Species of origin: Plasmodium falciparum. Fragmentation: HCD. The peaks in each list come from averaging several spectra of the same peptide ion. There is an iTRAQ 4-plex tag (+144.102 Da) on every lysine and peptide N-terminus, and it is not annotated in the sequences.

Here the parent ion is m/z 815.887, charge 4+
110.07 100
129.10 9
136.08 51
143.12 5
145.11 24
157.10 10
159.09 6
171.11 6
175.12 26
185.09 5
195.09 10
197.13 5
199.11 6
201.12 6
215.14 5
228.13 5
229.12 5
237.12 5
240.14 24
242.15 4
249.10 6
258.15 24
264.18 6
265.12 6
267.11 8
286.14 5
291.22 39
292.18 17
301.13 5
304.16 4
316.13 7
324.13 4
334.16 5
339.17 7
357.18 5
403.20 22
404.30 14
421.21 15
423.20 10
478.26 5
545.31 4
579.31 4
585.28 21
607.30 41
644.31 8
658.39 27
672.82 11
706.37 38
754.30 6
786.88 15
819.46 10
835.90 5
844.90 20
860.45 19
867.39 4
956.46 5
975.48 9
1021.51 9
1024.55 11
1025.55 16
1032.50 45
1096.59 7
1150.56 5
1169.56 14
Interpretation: FWEVISDEHGIDPTGTYHGDSDLQLER
Certainty: secure
Matched intensity: 73%; Order not fixed by the main ion series: S6-D7, I11-D12, P13-Y17, S21-D22, Q24-L25
Peak labels:
110.07,imm H
136.08,imm Y
143.12,internal-GI-CO
145.11,cleaved tag
159.09,imm W
171.11,internal-GI
175.12,y1
195.09,internal-HG
199.11,internal-PT
201.12,internal-IS
229.12,internal-EV
237.12,internal-TY-CO
242.15,internal-LQ
249.10,internal-EH-H2O
264.18,a1
265.12,internal-TY
267.11,internal-EH
286.14,internal-GID
292.18,b1
301.13,internal-YH
304.16,y2
316.13,internal-WE
324.13,internal-EHG
357.18,internal-DLQ
423.20,internal-HGID
478.26,b2
545.31,y4
579.31,a3
585.28,y10++
607.30,b3
644.31,b9++
658.39,y5
672.82,b10++
706.37,b4
786.88,b12++
819.46,b5
835.90,y15-H2O++
844.90,y15++
860.45,y7
975.48,y8
1021.51,b7
1032.50,y9
1150.56,b8
1169.56,y10